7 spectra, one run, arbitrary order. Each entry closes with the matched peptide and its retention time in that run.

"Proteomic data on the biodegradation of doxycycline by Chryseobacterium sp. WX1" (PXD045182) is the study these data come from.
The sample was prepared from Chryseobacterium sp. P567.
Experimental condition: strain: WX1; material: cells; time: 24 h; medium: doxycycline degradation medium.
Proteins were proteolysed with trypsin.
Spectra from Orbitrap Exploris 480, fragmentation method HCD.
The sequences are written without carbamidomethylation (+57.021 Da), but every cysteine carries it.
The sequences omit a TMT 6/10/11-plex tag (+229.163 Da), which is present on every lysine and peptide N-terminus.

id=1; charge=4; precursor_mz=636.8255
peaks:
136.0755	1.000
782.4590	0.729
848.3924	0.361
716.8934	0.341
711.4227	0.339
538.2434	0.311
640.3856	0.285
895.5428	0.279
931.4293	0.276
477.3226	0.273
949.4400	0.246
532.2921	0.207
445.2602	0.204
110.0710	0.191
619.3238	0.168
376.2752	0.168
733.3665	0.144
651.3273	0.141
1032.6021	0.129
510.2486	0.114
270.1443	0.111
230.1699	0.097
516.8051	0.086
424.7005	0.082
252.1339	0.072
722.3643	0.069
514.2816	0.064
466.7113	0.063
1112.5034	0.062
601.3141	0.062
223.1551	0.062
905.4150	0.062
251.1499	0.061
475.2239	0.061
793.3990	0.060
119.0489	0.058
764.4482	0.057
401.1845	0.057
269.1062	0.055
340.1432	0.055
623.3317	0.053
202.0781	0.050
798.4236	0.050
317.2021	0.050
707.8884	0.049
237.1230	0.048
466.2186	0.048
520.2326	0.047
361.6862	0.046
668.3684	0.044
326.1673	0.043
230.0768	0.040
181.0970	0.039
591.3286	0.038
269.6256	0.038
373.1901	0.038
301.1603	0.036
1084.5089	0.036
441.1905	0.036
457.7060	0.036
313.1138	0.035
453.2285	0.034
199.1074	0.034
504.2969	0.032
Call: SQSSNDTYPTAMHIAAYTK
Assignment confidence: high, 99%
Fragment ions:
- Imm-Y, 136.0755
- y5, 782.4590
- b6, 848.3924
- y11++, 716.8934
- y4, 711.4227
- int(PTAMH), 538.2434
- y3, 640.3856
- y6, 895.5428
- b7-H2O, 931.4293
- y2, 477.3226
- b7, 949.4400
- b3, 532.2921
- b2, 445.2602
- Imm-H, 110.0710
- b4, 619.3238
- y1, 376.2752
- b5, 733.3665
- int(PTAMHI), 651.3273
- y7, 1032.6021
- int(PTA), 270.1443
- whole tag, 230.1699
- y7++, 516.8051
- int(PTA-H2O), 252.1339
- b3-H2O, 514.2816
- b8, 1112.5034
- b4-H2O, 601.3141
- int(HI-CO), 223.1551
- int(HI), 251.1499
- y5-H2O, 764.4482
- int(PTAM), 401.1845
- int(MH), 269.1062
- int(AMH), 340.1432
- y12++, 798.4236
- b1, 317.2021
- y11-H2O++, 707.8884
- y10++, 668.3684
- int(ND), 230.0768
- int(PT-H2O), 181.0970
- a4, 591.3286
- a8, 1084.5089
- int(TAMH), 441.1905
- int(AMHI), 453.2285
- int(PT), 199.1074
- a3, 504.2969
Recorded at 29.5 min

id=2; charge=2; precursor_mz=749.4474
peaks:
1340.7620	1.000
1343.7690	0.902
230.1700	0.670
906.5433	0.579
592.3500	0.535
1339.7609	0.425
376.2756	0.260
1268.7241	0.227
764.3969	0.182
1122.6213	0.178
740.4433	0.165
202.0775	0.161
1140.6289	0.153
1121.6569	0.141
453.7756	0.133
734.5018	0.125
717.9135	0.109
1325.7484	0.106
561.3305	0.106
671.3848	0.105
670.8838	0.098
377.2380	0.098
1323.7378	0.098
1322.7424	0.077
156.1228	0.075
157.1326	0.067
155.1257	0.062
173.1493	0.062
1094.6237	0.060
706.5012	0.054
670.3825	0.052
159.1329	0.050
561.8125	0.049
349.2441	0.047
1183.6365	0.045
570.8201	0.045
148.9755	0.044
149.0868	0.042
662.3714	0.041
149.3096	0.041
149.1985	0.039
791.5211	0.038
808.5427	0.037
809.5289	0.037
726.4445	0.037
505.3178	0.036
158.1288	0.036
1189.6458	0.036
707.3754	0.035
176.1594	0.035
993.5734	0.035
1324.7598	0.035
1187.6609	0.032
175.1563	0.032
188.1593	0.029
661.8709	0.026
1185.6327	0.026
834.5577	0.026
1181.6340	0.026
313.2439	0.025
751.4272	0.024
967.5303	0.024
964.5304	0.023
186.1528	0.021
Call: FKGDSEK
Assignment confidence: high, 98%
Fragment ions:
- whole tag, 230.1700
- b4, 906.5433
- y3, 592.3500
- y1, 376.2756
- y5, 764.3969
- b6, 1122.6213
- parent-H2O++, 740.4433
- y6, 1121.6569
- b4++, 453.7756
- b2, 734.5018
- y6++, 561.3305
- b1, 377.2380
- a6, 1094.6237
- a2, 706.5012
- b6++, 561.8125
- a1, 349.2441
- b3, 791.5211
- y2, 505.3178
- y4, 707.3754
- b5, 993.5734
Recorded at 18.9 min

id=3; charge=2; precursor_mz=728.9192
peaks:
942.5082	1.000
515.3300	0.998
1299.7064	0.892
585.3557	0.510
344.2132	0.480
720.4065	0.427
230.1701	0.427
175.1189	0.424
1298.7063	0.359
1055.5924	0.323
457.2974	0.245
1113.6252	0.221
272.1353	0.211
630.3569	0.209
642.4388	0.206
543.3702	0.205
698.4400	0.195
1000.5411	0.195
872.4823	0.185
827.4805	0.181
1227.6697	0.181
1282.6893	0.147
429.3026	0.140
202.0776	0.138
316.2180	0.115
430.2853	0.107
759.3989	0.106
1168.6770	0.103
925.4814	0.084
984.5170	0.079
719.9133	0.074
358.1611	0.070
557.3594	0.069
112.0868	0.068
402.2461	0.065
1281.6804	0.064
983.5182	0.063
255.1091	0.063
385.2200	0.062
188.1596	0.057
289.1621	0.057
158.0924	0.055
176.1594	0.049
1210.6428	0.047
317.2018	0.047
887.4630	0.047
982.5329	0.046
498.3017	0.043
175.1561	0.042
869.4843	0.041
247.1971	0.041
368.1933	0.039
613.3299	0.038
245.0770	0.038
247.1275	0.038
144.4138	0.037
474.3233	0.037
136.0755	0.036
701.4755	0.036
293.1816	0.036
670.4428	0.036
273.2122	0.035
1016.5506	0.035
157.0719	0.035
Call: NLQIEDLLNR
Assignment confidence: high, 99%
Fragment ions:
- b6, 942.5082
- y4, 515.3300
- b3, 585.3557
- b1, 344.2132
- parent-NH3++, 720.4065
- whole tag, 230.1701
- y1, 175.1189
- b7, 1055.5924
- b2, 457.2974
- y9, 1113.6252
- y2-NH3, 272.1353
- y5, 630.3569
- b4, 698.4400
- y8, 1000.5411
- y7, 872.4823
- b5, 827.4805
- a2, 429.3026
- a1, 316.2180
- y6, 759.3989
- b8, 1168.6770
- b6-NH3, 925.4814
- y8-NH3 isotope, 984.5170
- parent-H2O++, 719.9133
- int(IED), 358.1611
- a3, 557.3594
- Imm-R-NH3, 112.0868
- y3, 402.2461
- y8-NH3, 983.5182
- y3-NH3, 385.2200
- y2, 289.1621
- y1-NH3, 158.0924
- y8-H2O, 982.5329
- y4-NH3, 498.3017
- y5-NH3, 613.3299
- int(ED), 245.0770
- a4, 670.4428
Recorded at 37.8 min

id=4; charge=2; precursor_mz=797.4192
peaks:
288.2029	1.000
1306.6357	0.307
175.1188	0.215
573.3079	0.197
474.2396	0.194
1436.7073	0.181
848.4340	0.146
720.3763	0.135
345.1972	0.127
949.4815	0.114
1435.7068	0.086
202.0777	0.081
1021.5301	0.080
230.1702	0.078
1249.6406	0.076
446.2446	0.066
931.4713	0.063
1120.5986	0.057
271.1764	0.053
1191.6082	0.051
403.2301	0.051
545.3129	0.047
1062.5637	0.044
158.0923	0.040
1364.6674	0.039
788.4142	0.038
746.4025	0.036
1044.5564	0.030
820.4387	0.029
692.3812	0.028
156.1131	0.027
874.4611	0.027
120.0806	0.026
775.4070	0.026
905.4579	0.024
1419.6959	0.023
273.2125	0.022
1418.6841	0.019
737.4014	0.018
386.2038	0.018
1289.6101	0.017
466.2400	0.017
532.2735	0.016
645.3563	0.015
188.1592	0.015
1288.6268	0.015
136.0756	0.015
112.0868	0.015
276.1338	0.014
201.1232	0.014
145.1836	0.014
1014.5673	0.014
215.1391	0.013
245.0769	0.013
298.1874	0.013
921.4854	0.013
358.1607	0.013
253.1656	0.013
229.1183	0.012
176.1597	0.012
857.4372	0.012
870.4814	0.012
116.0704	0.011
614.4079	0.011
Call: DEVFQTIEDIR
Assignment confidence: high, 99%
Fragment ions:
- y2, 288.2029
- b9, 1306.6357
- y1, 175.1188
- b3, 573.3079
- b2, 474.2396
- b5, 848.4340
- b4, 720.3763
- b1, 345.1972
- b6, 949.4815
- y8, 1021.5301
- whole tag, 230.1702
- y10, 1249.6406
- a2, 446.2446
- b6-H2O, 931.4713
- y9, 1120.5986
- y2-NH3, 271.1764
- b8, 1191.6082
- y3, 403.2301
- a3, 545.3129
- b7, 1062.5637
- y1-NH3, 158.0923
- parent-H2O++, 788.4142
- y6, 746.4025
- b7-H2O, 1044.5564
- a5, 820.4387
- a4, 692.3812
- y7, 874.4611
- Imm-F, 120.0806
- y3-NH3, 386.2038
- b9-NH3, 1289.6101
- y4, 532.2735
- y5, 645.3563
- b9-H2O, 1288.6268
- Imm-R-NH3, 112.0868
- int(FQ), 276.1338
- int(EV-CO), 201.1232
- int(TI), 215.1391
- int(ED), 245.0769
- a6, 921.4854
- int(IED), 358.1607
- int(EV), 229.1183
- y7-NH3, 857.4372
Recorded at 37.3 min

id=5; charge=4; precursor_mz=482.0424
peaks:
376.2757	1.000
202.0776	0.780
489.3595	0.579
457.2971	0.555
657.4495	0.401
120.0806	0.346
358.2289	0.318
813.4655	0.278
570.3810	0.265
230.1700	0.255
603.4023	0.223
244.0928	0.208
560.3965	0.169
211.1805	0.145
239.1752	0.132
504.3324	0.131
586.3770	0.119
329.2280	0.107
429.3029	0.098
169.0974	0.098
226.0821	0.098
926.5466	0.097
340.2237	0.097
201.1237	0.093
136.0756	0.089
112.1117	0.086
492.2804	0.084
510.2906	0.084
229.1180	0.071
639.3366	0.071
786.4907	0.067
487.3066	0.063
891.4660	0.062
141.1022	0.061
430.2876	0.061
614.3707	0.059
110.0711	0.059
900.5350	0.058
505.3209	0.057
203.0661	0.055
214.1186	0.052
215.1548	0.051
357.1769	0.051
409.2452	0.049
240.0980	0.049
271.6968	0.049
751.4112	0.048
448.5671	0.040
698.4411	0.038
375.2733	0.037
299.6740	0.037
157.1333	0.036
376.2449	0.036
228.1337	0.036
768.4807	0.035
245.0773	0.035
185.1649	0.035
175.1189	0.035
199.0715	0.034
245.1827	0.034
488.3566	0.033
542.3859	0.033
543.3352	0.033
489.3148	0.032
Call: QVIQDLVNEPALK
Assignment confidence: high, 99%
Fragment ions:
- y1, 376.2757
- y2, 489.3595
- b2, 457.2971
- y4, 657.4495
- b1, 358.2289
- b5, 813.4655
- b3, 570.3810
- whole tag, 230.1700
- int(QD), 244.0928
- y3, 560.3965
- y4++, 329.2280
- a2, 429.3029
- int(PA), 169.0974
- b6, 926.5466
- int(DL-CO), 201.1237
- int(DL), 229.1180
- y5, 786.4907
- int(PA-CO), 141.1022
- y6, 900.5350
- int(VN), 214.1186
- int(IQD), 357.1769
- b4, 698.4411
- y5-H2O, 768.4807
- y2++, 245.1827
- a3, 542.3859
Recorded at 37.7 min

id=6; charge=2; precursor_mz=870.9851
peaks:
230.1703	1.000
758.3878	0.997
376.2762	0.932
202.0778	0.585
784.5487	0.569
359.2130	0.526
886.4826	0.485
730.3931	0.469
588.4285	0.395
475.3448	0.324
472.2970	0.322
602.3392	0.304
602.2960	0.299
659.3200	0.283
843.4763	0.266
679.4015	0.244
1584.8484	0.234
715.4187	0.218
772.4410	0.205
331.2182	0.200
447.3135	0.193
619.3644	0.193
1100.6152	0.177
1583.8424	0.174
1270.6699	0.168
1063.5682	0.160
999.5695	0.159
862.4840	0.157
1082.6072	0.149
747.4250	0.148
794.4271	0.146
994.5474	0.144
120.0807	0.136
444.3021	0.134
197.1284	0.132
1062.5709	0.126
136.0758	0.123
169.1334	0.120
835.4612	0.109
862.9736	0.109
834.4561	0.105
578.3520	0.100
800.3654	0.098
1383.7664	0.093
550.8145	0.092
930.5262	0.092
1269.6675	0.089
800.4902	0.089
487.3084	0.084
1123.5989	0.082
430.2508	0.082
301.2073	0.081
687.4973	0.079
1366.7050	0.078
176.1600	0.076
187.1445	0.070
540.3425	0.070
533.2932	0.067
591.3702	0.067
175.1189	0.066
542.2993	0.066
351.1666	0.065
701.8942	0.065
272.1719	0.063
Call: EIFQSIDTMAK
Assignment confidence: high, 99%
Fragment ions:
- whole tag, 230.1703
- y1, 376.2762
- b1, 359.2130
- b4-NH3, 730.3931
- b2, 472.2970
- y4, 679.4015
- a1, 331.2182
- y2, 447.3135
- b3, 619.3644
- b7 isotope, 1063.5682
- b4, 747.4250
- y5, 794.4271
- y7, 994.5474
- Imm-F, 120.0807
- a2, 444.3021
- b7, 1062.5709
- b5 isotope, 835.4612
- b5, 834.4561
- y3, 578.3520
- y9, 1269.6675
- a3, 591.3702
Recorded at 37.8 min

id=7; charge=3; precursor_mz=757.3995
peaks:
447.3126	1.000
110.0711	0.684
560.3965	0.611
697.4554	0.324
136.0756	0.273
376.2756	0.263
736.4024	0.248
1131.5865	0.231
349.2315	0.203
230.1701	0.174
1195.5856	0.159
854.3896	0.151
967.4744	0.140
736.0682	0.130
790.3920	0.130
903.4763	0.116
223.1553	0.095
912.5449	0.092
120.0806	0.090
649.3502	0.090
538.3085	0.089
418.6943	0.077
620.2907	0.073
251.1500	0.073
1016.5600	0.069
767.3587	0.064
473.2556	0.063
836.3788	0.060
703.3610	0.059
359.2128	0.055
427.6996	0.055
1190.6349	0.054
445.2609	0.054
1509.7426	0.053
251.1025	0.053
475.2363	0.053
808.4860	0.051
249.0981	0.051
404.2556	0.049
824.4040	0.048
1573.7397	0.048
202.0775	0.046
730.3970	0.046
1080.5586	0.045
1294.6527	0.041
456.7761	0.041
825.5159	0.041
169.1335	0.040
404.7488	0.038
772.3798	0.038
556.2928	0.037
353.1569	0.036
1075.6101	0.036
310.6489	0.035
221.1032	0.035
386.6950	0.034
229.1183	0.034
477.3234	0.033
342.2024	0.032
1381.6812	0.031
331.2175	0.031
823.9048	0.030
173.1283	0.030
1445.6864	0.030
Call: ENM(+15.99)FSILDYAQHISK
Assignment confidence: high, 99%
Fragment ions:
- Imm-H, 110.0711
- Imm-Y, 136.0756
- y1, 376.2756
- parent-CH4SO+++ isotope, 736.4024
- b8-CH4SO, 1131.5865
- whole tag, 230.1701
- b8, 1195.5856
- b5, 854.3896
- b6, 967.4744
- parent-CH4SO+++, 736.0682
- b5-CH4SO, 790.3920
- b6-CH4SO, 903.4763
- y2-H2O++, 223.1553
- y6, 912.5449
- Imm-F, 120.0806
- y7++, 538.3085
- b3, 620.2907
- b7-CH4SO, 1016.5600
- b4, 767.3587
- b2, 473.2556
- b5-H2O, 836.3788
- b4-CH4SO, 703.3610
- b1, 359.2128
- y8, 1190.6349
- a2, 445.2609
- b7, 1080.5586
- b9-CH4SO, 1294.6527
- y6++, 456.7761
- b3-CH4SO, 556.2928
- y7, 1075.6101
- int(ILD), 342.2024
- a1, 331.2175
Recorded at 36.0 min